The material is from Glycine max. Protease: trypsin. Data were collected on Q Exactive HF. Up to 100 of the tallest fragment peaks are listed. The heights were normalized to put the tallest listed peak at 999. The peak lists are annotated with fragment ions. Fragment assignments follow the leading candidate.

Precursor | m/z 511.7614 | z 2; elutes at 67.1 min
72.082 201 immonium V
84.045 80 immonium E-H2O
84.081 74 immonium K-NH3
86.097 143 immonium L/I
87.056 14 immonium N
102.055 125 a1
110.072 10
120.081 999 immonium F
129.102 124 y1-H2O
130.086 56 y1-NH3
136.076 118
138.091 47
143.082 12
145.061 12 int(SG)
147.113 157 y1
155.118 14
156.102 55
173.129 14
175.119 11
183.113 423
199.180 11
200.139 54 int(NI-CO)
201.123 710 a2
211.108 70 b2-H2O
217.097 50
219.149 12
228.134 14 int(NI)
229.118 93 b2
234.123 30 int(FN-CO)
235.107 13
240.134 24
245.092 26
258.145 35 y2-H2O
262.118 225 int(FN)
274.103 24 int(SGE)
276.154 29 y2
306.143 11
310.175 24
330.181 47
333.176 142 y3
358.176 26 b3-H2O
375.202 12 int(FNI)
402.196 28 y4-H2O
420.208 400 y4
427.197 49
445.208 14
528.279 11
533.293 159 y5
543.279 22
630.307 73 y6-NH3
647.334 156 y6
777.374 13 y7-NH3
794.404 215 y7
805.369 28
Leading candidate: EVFNISGEK, probability 99%
PTMs: none
Formula: C45H71N11O16
Calculated monoisotopic mass: 1021.5080 Da
Precursor error: +0.2 ppm
Protein match: NAD-dependent epimerase/dehydratase domain-containing protein (LOC100799721, I1NBQ4)
Species: Glycine max
Observed mass: 1021.508 Da